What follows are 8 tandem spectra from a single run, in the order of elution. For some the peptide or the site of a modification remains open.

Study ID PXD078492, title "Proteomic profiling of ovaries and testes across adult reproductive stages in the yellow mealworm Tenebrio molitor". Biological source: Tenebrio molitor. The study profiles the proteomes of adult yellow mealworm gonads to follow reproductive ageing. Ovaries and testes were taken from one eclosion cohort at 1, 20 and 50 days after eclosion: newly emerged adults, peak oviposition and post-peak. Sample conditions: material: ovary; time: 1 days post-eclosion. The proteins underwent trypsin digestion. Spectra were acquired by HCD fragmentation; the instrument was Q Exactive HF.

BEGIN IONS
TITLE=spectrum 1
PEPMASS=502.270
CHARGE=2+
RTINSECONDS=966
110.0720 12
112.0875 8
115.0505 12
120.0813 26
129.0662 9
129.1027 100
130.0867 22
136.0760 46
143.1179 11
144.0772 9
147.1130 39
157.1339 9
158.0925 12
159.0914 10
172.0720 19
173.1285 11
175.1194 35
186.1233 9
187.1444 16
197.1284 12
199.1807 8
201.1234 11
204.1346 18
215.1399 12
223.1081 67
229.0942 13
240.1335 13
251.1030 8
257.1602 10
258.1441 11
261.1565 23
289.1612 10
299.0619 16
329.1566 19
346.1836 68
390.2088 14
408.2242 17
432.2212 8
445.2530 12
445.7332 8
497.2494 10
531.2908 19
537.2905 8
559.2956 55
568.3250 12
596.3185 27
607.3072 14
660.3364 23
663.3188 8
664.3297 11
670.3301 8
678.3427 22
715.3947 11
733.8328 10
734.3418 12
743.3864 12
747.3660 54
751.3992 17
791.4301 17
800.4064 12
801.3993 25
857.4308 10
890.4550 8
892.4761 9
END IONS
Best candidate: [Carbamidomethyl]-RDPAVFGGK (0.40) / RD[Carbamidomethyl]PAVFGGK (0.30) / anything else (0.30)
Annotated peaks, taking the likeliest candidate: 147.1130 (y1); 204.1346 (y2); 261.1565 (y3); 408.2242 (y4); 329.1566 (b2); 497.2494 (b4); 596.3185 (b5); 743.3864 (b6); 800.4064 (b7); 857.4308 (b8); 129.1027 (y1-H2O); 130.0867 (y1-NH3); 186.1233 (y2-H2O); 568.3250 (a5); 715.3947 (a6); 112.0875 (imm(R-NH3)); 120.0813 (imm(F))

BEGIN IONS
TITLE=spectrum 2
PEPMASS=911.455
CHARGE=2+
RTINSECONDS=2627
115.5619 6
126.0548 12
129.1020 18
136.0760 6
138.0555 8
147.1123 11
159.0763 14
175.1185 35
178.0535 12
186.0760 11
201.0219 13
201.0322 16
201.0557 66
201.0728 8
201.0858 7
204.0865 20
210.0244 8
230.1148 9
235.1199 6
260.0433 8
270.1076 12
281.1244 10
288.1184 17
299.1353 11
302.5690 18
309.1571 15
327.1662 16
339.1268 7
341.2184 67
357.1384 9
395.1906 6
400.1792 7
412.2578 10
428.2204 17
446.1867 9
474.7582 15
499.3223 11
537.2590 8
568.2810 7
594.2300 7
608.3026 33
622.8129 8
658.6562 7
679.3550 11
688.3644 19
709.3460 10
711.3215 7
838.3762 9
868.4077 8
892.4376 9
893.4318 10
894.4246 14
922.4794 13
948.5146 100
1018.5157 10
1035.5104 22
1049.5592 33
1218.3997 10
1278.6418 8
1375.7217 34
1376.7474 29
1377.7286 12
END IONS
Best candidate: SAESAPTQTPPAEAAAPPK picked at isotope +1 (0.90)
Annotated peaks: 147.1123 (y1); 341.2184 (y3); 412.2578 (y4); 948.5146 (y10); 474.7582 (y10²⁺); 1049.5592 (y11); 1375.7217 (y14); 688.3644 (y14²⁺); 159.0763 (b2); 288.1184 (b3); 446.1867 (b5); 129.1020 (y1-H2O); 679.3550 (y14-H2O²⁺); 270.1076 (b3-H2O); 357.1384 (b4-H2O); 309.1571 (internal PTQ-H2O); 327.1662 (internal PTQ); 395.1906 (internal PPAE)

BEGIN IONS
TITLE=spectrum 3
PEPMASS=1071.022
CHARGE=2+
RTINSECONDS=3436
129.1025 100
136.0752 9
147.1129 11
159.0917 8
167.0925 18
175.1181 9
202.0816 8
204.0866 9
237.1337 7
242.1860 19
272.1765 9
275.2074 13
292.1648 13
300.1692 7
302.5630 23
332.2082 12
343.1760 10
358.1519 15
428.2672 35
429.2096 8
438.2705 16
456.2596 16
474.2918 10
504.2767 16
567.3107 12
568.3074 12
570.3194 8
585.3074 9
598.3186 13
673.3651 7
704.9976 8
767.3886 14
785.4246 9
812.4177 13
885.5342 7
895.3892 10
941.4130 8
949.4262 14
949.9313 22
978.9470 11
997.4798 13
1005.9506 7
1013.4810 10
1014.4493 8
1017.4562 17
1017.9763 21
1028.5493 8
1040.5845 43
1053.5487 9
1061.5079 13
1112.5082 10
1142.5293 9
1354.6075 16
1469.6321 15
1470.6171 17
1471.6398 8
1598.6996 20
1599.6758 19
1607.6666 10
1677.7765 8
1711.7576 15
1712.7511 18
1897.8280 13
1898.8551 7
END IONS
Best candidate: IKWLEDNQDTEAEEYKK picked at isotope +2 (0.99)
Annotated peaks: 147.1129 (y1); 275.2074 (y2); 438.2705 (y3); 567.3107 (y4); 767.3886 (y6); 997.4798 (y8); 1112.5082 (y9); 1354.6075 (y11); 1469.6321 (y12); 1598.6996 (y13); 1711.7576 (y14); 1897.8280 (y15); 949.4262 (y15²⁺); 1013.4810 (y16²⁺); 242.1860 (b2); 428.2672 (b3); 785.4246 (b6); 1142.5293 (b9); 129.1025 (y1-H2O); 1061.5079 (prec-NH3²⁺); 429.2096 (internal WLE); 136.0752 (imm(Y)); 159.0917 (imm(W)); 949.9313 (y15²⁺ M+1); 1712.7511 (y14 M+1)

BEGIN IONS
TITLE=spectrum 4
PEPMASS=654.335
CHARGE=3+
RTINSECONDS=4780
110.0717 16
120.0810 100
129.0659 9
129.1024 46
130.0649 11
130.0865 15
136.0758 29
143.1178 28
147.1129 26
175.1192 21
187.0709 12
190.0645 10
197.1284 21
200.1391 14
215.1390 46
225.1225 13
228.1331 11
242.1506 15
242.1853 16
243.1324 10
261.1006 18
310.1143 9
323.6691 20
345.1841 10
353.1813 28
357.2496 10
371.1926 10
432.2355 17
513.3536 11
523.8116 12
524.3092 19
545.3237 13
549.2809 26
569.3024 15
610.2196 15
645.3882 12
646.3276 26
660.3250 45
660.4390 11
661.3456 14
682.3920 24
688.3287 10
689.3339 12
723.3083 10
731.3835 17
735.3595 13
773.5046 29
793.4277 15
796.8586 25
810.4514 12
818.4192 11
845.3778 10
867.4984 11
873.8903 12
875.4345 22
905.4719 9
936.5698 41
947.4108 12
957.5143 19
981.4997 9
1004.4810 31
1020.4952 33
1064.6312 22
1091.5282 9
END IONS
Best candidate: RAGFIDASGEFQLDH[Carbamidomethyl]IK (0.55) / RAGFIDASGEFQLD[Carbamidomethyl]HIK (0.20) / anything else (0.25)
Annotated peaks, taking the likeliest candidate: 147.1129 (y1); 569.3024 (y4); 682.3920 (y5); 810.4514 (y6); 957.5143 (y7); 432.2355 (b4); 545.3237 (b5); 731.3835 (b7); 818.4192 (b8); 875.4345 (b9); 1004.4810 (b10); 129.1024 (y1-H2O); 130.0865 (y1-NH3); 242.1853 (y2-H2O); 793.4277 (y6-NH3); 688.3287 (b13-NH3²⁺); 110.0717 (imm(H)); 120.0810 (imm(F))

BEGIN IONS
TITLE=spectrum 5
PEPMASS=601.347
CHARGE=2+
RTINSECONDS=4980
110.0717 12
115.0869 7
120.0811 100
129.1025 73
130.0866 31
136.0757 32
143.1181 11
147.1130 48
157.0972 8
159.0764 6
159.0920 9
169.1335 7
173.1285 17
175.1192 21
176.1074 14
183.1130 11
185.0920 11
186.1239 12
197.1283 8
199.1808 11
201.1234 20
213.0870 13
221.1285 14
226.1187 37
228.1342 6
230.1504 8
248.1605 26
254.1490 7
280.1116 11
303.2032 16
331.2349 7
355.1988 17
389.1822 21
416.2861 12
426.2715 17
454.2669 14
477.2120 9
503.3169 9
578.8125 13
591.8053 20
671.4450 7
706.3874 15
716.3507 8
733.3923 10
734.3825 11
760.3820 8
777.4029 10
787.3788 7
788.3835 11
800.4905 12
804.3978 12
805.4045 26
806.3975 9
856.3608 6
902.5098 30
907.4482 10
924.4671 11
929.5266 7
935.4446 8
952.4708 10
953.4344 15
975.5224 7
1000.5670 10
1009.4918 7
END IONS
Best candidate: LSAEEINILAK picked at isotope +1 (0.99)
Annotated peaks: 147.1130 (y1); 331.2349 (y3); 671.4450 (y6); 800.4905 (y7); 929.5266 (y8); 1000.5670 (y9); 201.1234 (b2); 129.1025 (y1-H2O); 130.0866 (y1-NH3); 183.1130 (b2-H2O); 254.1490 (b3-H2O); 173.1285 (a2)

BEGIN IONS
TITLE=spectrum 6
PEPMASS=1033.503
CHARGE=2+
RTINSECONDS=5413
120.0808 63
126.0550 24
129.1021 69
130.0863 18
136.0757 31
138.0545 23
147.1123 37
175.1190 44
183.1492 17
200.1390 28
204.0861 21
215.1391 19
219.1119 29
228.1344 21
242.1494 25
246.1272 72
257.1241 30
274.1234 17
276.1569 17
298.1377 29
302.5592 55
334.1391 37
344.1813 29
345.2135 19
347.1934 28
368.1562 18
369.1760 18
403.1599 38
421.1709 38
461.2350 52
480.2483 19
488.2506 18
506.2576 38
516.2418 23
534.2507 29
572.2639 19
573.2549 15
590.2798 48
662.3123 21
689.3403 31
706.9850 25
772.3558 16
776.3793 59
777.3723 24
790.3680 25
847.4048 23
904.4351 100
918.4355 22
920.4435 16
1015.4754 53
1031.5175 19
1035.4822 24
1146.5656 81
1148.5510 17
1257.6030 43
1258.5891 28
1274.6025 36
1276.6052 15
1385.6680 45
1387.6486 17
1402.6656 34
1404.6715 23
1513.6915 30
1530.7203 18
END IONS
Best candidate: FADSLQQQIEGASVENAEK picked at isotope +2 (0.99)
Annotated peaks: 147.1123 (y1); 276.1569 (y2); 347.1934 (y3); 461.2350 (y4); 590.2798 (y5); 689.3403 (y6); 776.3793 (y7); 847.4048 (y8); 904.4351 (y9); 1146.5656 (y11); 1274.6025 (y12); 1402.6656 (y13); 1530.7203 (y14); 219.1119 (b2); 334.1391 (b3); 421.1709 (b4); 534.2507 (b5); 662.3123 (b6); 790.3680 (b7); 918.4355 (b8); 1031.5175 (b9); 129.1021 (y1-H2O); 130.0863 (y1-NH3); 572.2639 (y5-H2O); 573.2549 (y5-NH3); 1015.4754 (y10-H2O); 1257.6030 (y12-NH3); 1385.6680 (y13-NH3); 1513.6915 (y14-NH3); 403.1599 (b4-H2O); 516.2418 (b5-H2O); 772.3558 (b7-H2O); 506.2576 (a5); 242.1494 (internal LQ); 257.1241 (internal QQ); 120.0808 (imm(F))

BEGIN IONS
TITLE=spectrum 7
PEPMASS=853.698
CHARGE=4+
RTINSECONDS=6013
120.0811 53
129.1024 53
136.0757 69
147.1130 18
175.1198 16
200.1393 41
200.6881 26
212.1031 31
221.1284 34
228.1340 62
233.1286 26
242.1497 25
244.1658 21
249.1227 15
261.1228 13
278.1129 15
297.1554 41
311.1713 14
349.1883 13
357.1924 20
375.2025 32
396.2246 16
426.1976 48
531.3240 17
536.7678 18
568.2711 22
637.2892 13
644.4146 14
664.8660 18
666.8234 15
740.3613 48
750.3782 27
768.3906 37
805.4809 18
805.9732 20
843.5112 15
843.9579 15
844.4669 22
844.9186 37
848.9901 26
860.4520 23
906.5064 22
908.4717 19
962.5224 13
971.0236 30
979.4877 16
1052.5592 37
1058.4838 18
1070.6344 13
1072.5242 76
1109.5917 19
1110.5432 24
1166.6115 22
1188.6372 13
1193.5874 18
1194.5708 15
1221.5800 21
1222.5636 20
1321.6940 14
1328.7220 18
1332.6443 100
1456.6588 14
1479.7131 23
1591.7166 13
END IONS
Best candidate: PAQVGDSLPNVDLYEDSPTNKVNLAQLAANKK picked at isotope +2 (0.99)
Annotated peaks: 147.1130 (y1); 531.3240 (y5); 644.4146 (y6); 843.5112 (y8); 1070.6344 (y10); 805.4809 (y15²⁺); 848.9901 (y16²⁺); 906.5064 (y17²⁺); 971.0236 (y18²⁺); 1052.5592 (y19²⁺); 1166.6115 (y21²⁺); 1321.6940 (y24²⁺); 297.1554 (b3); 396.2246 (b4); 568.2711 (b6); 768.3906 (b8); 979.4877 (b10); 1193.5874 (b12); 129.1024 (y1-H2O); 962.5224 (y18-NH3²⁺); 637.2892 (b7-H2O); 750.3782 (b8-H2O); 311.1713 (internal PNV); 426.1976 (internal PNVD); 136.0757 (imm(Y))

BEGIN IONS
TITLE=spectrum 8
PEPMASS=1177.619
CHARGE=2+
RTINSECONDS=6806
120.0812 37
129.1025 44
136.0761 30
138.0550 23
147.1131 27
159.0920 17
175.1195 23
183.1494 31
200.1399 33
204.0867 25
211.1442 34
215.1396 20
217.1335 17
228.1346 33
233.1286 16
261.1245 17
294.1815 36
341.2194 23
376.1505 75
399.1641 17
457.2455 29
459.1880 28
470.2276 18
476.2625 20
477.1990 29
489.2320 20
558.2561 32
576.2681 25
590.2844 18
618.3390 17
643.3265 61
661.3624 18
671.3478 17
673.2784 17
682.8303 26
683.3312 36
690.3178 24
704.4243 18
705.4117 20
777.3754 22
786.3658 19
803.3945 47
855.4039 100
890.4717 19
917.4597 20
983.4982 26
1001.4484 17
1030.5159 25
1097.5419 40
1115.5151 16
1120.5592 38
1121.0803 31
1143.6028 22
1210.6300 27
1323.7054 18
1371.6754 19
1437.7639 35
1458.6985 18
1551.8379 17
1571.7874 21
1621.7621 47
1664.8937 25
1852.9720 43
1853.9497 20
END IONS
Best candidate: IPYDTVNLNLINKPDWYFK picked at isotope +1 (0.99)
Annotated peaks: 147.1131 (y1); 294.1815 (y2); 457.2455 (y3); 643.3265 (y4); 855.4039 (y6); 983.4982 (y7); 1097.5419 (y8); 1210.6300 (y9); 1323.7054 (y10); 1437.7639 (y11); 1664.8937 (y13); 1120.5592 (y18²⁺); 211.1442 (b2); 489.2320 (b4); 590.2844 (b5); 803.3945 (b7); 1030.5159 (b9); 1143.6028 (b10); 129.1025 (y1-H2O); 671.3478 (b6-H2O); 786.3658 (b7-NH3); 183.1494 (a2); 200.1399 (internal NL-CO); 228.1346 (internal NL); 233.1286 (internal PY-CO); 261.1245 (internal PY); 341.2194 (internal LNL); 376.1505 (internal PYD); 399.1641 (internal PDW); 477.1990 (internal PYDT); 576.2681 (internal PYDTV); 120.0812 (imm(F)); 136.0761 (imm(Y)); 159.0920 (imm(W))